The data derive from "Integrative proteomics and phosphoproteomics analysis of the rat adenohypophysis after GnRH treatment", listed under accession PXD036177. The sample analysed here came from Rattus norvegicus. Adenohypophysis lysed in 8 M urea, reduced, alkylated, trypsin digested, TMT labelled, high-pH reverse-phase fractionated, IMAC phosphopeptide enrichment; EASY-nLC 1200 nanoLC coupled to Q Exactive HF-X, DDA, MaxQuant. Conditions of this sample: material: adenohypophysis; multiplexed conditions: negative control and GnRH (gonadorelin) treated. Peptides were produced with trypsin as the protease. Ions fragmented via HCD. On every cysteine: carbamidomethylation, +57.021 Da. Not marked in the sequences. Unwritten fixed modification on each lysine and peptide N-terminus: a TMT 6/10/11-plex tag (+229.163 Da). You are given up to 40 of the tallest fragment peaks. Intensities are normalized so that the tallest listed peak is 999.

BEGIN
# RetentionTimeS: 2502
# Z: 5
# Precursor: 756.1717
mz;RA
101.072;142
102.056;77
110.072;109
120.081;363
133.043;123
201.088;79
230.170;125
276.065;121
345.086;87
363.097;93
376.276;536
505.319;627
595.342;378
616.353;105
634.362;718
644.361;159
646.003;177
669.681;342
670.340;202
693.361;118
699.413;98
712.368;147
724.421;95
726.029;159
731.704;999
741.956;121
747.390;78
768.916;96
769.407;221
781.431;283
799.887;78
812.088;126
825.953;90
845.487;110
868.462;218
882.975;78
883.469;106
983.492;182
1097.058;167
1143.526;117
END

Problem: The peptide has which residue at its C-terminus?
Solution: Lysine, i.e. K.

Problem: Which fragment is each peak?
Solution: 376.28 y1, 505.32 y2, 634.36 y3, 781.43 y4, 868.46 y5, 983.49 y6, 1143.53 y7, 595.34 b3, 845.49 b5, 712.37 b10 2+, 768.92 b11 2+, 882.98 b13 2+, 646.00 b15 3+, 669.68 b16 3+, 693.36 b17 3+, 1097.06 b18 2+, 731.70 b18 3+, 769.41 b19 3+, 812.09 b20 3+, 616.35 y3-H2O, 201.09 internal-AE, 276.07 internal-CD, 345.09 internal-CDS-H2O, 363.10 internal-CDS, 101.07 immonium Q, 102.06 immonium E, 110.07 immonium H, 120.08 immonium F, 133.04 immonium C(cam), 230.17 cleaved tag

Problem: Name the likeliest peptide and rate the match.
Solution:
  HIDIHPENTHILDGNAADLQAECDSFEEK 0.99